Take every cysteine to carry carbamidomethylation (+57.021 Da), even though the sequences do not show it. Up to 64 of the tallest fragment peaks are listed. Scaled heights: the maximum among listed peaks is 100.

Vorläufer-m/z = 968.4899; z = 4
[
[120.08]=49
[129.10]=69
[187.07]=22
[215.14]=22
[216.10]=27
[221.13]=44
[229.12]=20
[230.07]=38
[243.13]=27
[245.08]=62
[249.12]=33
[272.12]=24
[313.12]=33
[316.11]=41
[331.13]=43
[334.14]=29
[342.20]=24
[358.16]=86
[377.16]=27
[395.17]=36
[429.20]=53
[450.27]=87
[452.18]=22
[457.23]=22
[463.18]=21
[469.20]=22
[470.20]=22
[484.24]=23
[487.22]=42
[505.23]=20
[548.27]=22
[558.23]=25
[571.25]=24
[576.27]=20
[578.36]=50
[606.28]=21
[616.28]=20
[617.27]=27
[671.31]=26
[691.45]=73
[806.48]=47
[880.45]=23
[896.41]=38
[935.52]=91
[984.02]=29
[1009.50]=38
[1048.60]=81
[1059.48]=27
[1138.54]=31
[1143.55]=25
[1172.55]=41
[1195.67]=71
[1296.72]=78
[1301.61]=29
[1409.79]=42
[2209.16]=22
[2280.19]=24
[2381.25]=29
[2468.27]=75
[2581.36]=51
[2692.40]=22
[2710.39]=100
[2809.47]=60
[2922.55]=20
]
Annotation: y4 450.27; y5 578.36; y6 691.45; y7 806.48; y8 935.52; y9 1048.60; y10 1195.67; y11 1296.72; y12 1409.79; y16 2+ 984.02; y18 2209.16; y19 2280.19; y20 2381.25; y21 2468.27; y22 2581.36; y23 2710.39; y24 2809.47; y25 2922.55; b3 272.12; b5 487.22; y23-H2O 2692.40; b5-H2O 469.20; b6-H2O 616.28; a2 129.10; internal-AD 187.07; internal-IT 215.14; internal-NT 216.10; internal-TF-CO 221.13; internal-VE 229.12; internal-EL 243.13; internal-DE 245.08; internal-TF 249.12; internal-DNT-H2O 313.12; internal-DNT 331.13; internal-FAD 334.14; internal-ELV 342.20; internal-DEL 358.16; internal-ADEL 429.20; internal-DELV 457.23; internal-FADE 463.18; internal-FLED 505.23; internal-HQEY 558.23; imm. F 120.08
Candidate sequences: {"GVDNTFADELVELSTALEHQEYITFLEDLKGFVK": "99%"}
Chemical formula: C176H268N40O58
Monoisotopic mass: 3869.9251 Da
Precursor error: +1.4 ppm
Cleavages seen: 20 of 33

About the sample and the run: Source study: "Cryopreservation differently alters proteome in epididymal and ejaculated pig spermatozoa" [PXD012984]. Species of origin: Sus scrofa domesticus. Digested with trypsin. Recorded on TripleTOF 5600.